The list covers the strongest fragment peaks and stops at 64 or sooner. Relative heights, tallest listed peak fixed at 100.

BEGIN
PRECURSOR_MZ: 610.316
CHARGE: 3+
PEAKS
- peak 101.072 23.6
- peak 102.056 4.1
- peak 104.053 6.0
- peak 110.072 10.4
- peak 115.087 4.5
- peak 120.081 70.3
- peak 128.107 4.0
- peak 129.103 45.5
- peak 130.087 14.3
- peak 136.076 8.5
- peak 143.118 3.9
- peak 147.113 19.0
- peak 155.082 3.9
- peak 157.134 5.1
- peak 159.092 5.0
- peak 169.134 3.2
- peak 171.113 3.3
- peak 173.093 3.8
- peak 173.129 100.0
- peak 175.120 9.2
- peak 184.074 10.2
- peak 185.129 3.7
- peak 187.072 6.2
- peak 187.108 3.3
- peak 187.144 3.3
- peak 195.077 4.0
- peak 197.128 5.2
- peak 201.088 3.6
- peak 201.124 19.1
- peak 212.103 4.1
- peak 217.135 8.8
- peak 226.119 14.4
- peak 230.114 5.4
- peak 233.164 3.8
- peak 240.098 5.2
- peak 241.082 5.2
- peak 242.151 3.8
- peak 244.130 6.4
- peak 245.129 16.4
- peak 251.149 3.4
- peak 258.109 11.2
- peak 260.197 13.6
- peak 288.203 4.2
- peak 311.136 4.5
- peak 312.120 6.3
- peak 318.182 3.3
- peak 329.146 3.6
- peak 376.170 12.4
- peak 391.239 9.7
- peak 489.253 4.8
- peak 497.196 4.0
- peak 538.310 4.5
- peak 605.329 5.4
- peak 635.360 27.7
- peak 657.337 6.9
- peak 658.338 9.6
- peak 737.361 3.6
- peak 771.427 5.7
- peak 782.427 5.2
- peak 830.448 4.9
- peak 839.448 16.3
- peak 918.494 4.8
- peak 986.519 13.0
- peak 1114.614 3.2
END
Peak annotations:
- y1 +K, 147.11
- y2 +L, 260.20
- y3 +M, 391.24
- y4 +F, 538.31
- y5 +P, 635.36
- y5++, 318.18
- y6 +F, 782.43
- y7 +G, 839.45
- y8 +F, 986.52
- y9 +K, 1114.61
- b2 +SL, 201.12
- y1-H2O, 129.10
- y1-NH3, 130.09
- a2, 173.13
- int(EA-CO), 173.09
- int(AD), 187.07
- int(EA), 201.09
- int(FP-CO), 217.14
- int(QE-CO), 230.11
- int(QE-H2O), 240.10
- int(LQ), 242.15
- int(DK), 244.13
- int(FP), 245.13
- int(QE), 258.11
- int(QEA-H2O), 311.14
- int(QEA), 329.15
- int(PFM), 376.17
- int(PFML), 489.25
- immonium Q, 101.07
- immonium E, 102.06
- immonium M, 104.05
- immonium F, 120.08
Call: SLQEAADKFGFPFMLK (prob. 0.99)
PTMs: none
Calculated mass: 1827.9229 Da
Intensity explained: 74%
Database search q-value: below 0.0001
Protein: Phosphoribosylaminoimidazole carboxylase (NCU03194, Q7SGX5)
Residues: 160-175
Measured neutral mass: 1827.926 Da
Order not fixed by the main ion series: S1-L2, Q3-D7

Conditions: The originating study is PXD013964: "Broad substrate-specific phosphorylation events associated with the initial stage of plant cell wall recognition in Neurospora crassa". The sample derives from Neurospora crassa. Experimental condition: strain: FGSC 2489; genotype: wild type; medium: Vogel's salts, pre-grown on 2% sucrose; treatment: D-galacturonic acid + L-rhamnose; dose: 1 mM each; time: 2 minute. Protease for the digest: trypsin. Acquired on Q Exactive.